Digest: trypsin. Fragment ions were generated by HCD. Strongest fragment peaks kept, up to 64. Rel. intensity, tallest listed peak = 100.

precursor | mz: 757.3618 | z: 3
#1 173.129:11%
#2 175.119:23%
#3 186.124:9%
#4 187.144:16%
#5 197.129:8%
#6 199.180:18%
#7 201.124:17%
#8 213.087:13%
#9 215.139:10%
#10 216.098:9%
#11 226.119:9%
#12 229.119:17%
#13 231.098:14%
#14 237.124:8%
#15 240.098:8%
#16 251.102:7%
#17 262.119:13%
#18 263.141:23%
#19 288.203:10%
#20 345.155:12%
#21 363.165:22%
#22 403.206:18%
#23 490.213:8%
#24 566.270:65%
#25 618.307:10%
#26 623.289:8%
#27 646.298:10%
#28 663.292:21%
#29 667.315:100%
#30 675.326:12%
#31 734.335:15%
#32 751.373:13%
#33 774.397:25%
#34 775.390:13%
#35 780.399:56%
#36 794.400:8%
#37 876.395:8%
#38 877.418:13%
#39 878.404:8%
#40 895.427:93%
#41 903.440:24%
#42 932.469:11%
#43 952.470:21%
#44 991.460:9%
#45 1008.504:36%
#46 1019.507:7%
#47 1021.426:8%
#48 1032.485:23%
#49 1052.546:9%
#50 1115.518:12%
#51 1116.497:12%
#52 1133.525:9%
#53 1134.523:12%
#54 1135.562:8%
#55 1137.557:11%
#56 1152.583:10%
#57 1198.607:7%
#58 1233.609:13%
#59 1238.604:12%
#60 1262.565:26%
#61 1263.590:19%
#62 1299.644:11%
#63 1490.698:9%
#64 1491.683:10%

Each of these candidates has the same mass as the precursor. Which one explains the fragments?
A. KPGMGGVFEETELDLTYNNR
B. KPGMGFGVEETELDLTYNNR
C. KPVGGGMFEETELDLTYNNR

Final answer: B, KPGMGFGVEETELDLTYNNR.

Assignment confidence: firm
Annotated peaks:
ion	m/z
y1+	175.119
LT-CO internal	187.144
LT-H2O internal	197.129
VE-CO internal	201.124
ET-H2O internal	213.087
LT internal	215.139
VE internal	229.119
ET internal	231.098
GFG internal	262.119
y3+	403.206
PGMGF internal	490.213
y4+	566.270
b6+	618.307
y5+	667.315
b7+	675.326
b8+	774.397
y6+	780.399
y7-H2O+	877.418
y7-NH3+	878.404
y7+	895.427
b9+	903.440
b18++	991.460
y8+	1008.504
b10+	1032.485
b11-H2O+	1115.518
b11-NH3+	1116.497
b11+	1133.525
b11+ 13C	1134.523
y9+	1137.557
y10+	1238.604
b12+	1262.565
b14+	1490.698